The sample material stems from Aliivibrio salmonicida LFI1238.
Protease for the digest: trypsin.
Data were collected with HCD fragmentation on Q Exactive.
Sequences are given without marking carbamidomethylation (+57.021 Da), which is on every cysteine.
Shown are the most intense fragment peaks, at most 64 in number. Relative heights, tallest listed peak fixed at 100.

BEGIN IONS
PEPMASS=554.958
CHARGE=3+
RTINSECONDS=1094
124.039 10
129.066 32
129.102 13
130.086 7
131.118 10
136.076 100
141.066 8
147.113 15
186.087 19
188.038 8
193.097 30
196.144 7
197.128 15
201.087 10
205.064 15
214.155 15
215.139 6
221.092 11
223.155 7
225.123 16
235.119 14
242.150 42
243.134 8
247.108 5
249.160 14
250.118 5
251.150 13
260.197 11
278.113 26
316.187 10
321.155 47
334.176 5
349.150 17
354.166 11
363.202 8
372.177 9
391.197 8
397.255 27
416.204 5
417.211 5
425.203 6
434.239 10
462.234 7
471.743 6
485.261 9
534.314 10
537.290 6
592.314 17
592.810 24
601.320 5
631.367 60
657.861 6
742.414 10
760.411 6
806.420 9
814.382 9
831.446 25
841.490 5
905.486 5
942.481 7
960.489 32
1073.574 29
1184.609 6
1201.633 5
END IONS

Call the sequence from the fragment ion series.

Precursor m/z = 554.958, charge = 3+, neutral mass = 1661.852 Da.

y series, reading in from the C-terminus, initial value water plus a proton (19.018):
y1 147.113: +128.095 = K
y2 260.197: +113.084 = L/I
y3 397.255: +137.058 = H
y4 534.314: +137.059 = H
y5 631.367: +97.053 = P
y6 760.411: +129.044 = E
y7 831.446: +71.035 = A
y8 960.489: +129.043 = E
y9 1073.574: +113.085 = L/I
y10 1201.633: +128.059 = Q
Difference between MH+ and the last y ion: 461.23 = an unassigned stretch

b ions, from the N-terminus, starting at a proton (1.007):
b(n) 129.066: +128.059 = perhaps Q, or A + G (order unknown)
b(n) 186.087: +57.021 = G
b(n) 349.150: +163.063 = Y
b(n) 462.234: +113.084 = L/I

Together the steps give (128.059 Da)GYLQLEAEPHHLK, with each open stretch written as its mass. Mass does not tell L from I, so L stands for either.

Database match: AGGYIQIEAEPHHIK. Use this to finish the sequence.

- AG: calculated 128.059, observed 128.059
Its calculated mass is 1661.853 Da, and the precursor gives 1661.852.

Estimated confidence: 0.99
Fragment assignments: y1 (147.113); y2 (260.197); y3 (397.255); y4 (534.314); y5 (631.367); y5²⁺ (316.187); y6 (760.411); y7 (831.446); y8 (960.489); y9 (1073.574); y9²⁺ (537.290); y10 (1201.633); y10²⁺ (601.320); y11²⁺ (657.861); b2 (129.066); b3 (186.087); b4 (349.150); b5 (462.234); y1-H2O (129.102); y1-NH3 (130.086); y8-H2O (942.481); y8-H2O²⁺ (471.743); y10-NH3 (1184.609); y10-H2O²⁺ (592.314); y10-NH3²⁺ (592.810); a4 (321.155); a5 (434.239); internal-GY-CO (193.097); internal-EA (201.087); internal-IQ-CO (214.155); internal-IE-CO (215.139); internal-GY (221.092); internal-HI-CO (223.155); internal-IE-H2O (225.123); internal-PH (235.119); internal-IQ (242.150); internal-IE (243.134); internal-HI (251.150); internal-GGY (278.113); internal-GYI (334.176); internal-PHH (372.177); internal-GGYI (391.197); internal-PHHI (485.261); immonium Y (136.076)